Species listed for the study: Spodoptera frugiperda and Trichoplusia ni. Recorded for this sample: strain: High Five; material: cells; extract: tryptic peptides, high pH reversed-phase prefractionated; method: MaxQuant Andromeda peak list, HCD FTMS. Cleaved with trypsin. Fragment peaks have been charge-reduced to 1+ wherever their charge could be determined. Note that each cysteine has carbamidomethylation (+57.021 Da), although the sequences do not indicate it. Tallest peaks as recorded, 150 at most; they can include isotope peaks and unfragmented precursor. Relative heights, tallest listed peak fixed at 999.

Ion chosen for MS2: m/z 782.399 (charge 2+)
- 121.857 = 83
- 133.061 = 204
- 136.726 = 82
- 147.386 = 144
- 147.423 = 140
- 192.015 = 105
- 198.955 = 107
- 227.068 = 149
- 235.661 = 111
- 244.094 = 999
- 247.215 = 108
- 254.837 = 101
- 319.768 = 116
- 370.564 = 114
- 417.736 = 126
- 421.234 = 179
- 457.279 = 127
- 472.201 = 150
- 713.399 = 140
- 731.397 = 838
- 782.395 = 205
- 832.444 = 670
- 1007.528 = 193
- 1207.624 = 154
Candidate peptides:
1. DQLDFLTPNVHHK, very strong
Elemental formula: C70H106N20O21; Theoretical neutral mass: 1562.7841 Da; Cleavages seen: 6 of 12; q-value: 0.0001; Protein: Multifunctional protein ADE2 (LOC113494584, A0A7E5VKG6); Location: 256-268; Taxon: Trichoplusia ni; Measured neutral mass: 1562.783 Da
Fragment annotation:
244.09,b2+
731.40,y6+
832.44,y7+
421.23,y3+
1207.62,y10+
472.20,b4+
227.07,b2-NH3+